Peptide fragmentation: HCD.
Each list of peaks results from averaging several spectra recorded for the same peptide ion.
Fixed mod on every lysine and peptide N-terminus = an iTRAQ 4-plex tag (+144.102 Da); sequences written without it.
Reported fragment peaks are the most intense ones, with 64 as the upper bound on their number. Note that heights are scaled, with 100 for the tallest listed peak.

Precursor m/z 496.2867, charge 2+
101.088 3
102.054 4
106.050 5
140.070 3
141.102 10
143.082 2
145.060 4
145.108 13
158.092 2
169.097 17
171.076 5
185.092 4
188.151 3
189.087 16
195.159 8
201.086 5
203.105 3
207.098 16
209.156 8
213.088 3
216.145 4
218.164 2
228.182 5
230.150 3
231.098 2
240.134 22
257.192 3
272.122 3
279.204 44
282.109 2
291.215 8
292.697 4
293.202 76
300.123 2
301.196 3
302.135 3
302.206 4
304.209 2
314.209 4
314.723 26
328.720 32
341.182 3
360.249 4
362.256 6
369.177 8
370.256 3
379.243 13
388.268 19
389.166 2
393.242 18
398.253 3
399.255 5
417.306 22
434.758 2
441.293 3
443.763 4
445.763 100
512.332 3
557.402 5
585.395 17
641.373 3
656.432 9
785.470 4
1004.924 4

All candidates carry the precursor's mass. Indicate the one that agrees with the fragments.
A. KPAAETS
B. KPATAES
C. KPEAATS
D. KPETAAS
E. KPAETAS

Final answer: A, KPAAETS. Matching b and y ions: 9 for A, 5 for B, 6 for C, 3 for D and 4 for E.

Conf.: 0.99
Ions assigned: imm E (102.054), y1 (106.050), intact tag (145.108), y2-H2O (189.087), y2 (207.098), int(PAA) (240.134), int(AAE) (272.122), int(AET) (302.135), b4²⁺ (328.720), int(PAAE) (369.177), y4-H2O (389.166), b5²⁺ (393.242), b1 (417.306), b6-H2O²⁺ (434.758), b6²⁺ (443.763), a3 (557.402), b3 (585.395), b4 (656.432), b5 (785.470)